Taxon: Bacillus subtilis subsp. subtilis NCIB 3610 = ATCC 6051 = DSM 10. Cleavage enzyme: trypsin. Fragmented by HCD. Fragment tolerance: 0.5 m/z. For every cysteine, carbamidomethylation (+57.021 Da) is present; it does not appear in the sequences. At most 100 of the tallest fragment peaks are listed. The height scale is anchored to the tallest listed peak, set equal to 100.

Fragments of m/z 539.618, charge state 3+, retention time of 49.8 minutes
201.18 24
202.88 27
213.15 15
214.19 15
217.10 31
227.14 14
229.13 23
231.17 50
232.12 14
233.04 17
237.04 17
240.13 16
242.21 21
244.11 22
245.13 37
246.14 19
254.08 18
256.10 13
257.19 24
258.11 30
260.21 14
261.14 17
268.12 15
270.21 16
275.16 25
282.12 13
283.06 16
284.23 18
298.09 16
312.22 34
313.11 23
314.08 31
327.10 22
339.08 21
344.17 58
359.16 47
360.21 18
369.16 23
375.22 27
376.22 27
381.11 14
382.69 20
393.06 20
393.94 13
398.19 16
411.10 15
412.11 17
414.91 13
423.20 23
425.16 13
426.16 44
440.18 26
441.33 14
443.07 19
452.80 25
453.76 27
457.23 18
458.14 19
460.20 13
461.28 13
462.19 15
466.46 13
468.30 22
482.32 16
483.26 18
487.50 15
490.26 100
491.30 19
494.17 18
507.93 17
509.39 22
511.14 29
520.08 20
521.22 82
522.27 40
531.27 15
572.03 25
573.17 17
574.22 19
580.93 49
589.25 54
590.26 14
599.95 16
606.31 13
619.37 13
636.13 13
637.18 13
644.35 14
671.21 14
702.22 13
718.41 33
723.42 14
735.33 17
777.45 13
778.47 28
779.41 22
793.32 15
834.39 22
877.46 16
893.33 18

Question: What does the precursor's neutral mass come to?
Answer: Take the m/z, subtract 1.00728, multiply what remains by 3, and you get 1615.832 Da.

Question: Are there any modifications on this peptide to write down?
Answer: Modifications to report: none.

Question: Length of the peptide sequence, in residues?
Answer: 14 residues.

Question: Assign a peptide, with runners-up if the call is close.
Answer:
#1 VMIIPTDEEVMIAR [very high]

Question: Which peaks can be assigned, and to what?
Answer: 359.16 -> y3, 490.26 -> y4, 589.25 -> y5, 718.41 -> y6, 580.93 -> y10++, 231.17 -> b2, 344.17 -> b3, 457.23 -> b4, 491.30 -> y4 isotope, 590.26 -> y5 isotope